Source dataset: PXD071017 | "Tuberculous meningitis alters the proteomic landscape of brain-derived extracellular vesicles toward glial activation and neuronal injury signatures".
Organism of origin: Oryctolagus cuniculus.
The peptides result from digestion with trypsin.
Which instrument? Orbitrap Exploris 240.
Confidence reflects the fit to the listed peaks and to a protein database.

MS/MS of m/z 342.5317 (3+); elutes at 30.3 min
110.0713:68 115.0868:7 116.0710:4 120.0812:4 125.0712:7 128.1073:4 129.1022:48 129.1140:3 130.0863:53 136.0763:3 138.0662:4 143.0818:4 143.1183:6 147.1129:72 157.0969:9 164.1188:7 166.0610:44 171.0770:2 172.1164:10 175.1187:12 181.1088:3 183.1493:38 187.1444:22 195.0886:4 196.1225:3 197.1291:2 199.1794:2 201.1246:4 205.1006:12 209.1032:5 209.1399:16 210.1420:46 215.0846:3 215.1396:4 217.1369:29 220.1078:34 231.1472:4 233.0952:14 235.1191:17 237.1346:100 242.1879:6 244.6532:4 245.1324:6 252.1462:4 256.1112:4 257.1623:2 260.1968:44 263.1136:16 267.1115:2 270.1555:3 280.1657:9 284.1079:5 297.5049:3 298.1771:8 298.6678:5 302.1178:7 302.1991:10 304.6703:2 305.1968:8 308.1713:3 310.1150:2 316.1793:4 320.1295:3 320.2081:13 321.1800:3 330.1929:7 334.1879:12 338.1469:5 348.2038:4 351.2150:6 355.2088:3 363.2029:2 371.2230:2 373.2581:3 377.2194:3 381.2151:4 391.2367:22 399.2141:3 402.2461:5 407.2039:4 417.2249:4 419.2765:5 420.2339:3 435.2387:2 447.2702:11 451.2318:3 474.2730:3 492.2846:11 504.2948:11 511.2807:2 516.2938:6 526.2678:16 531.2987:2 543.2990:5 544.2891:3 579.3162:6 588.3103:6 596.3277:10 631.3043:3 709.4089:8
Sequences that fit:
#1 VHPISTMLK - 0.50
#2 VHPISTMIK - 0.50
Ion assignments (first sequence):
110.0713  Imm-H
129.1022  y1-H2O
130.0863  y1-NH3
147.1129  y1
196.1225  y3²⁺
209.1399  a2
237.1346  b2
242.1879  y2-H2O
260.1968  y2
280.1657  int PIS-H2O
298.1771  int PIS
302.1178  int STM-H2O
316.1793  b3-H2O
320.1295  int STM
334.1879  b3
348.2038  int HPI
391.2367  y3
419.2765  a4
447.2702  b4
474.2730  y4-H2O
492.2846  y4
516.2938  b5-H2O
579.3162  y5